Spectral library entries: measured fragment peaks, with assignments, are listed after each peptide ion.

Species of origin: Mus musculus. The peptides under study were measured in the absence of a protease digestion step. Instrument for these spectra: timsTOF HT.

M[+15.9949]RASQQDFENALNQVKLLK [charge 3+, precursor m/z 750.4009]
359.676  24
374.287  29
452.700  27
478.319  34 <y8++>
501.377  28 <y4>
513.842  40 <y9++>
518.542  33
555.741  43
564.381  30
588.634  34
590.269  36 <b5>
599.400  26
612.262  67 <b10++>
647.404  29
647.782  96 <b11++>
689.551  26
718.330  30 <b6>
723.176  32
724.097  33
728.084  34
729.066  59 <parent-CH4SO+++>
729.734  99
733.542  25
733.887  25
734.039  27
736.445  24
744.698  29
744.728  35 <parent-NH3+++>
745.057  56 <parent-NH3+++ isotope>
765.727  28
768.034  34
806.128  32
830.920  34
839.702  31
842.547  73 <y7>
875.165  28
938.953  27 <b16++>
955.629  100 <y8>
1052.043  50 <b18++>
1109.462  24 <b9>
Confidence in the match: 99%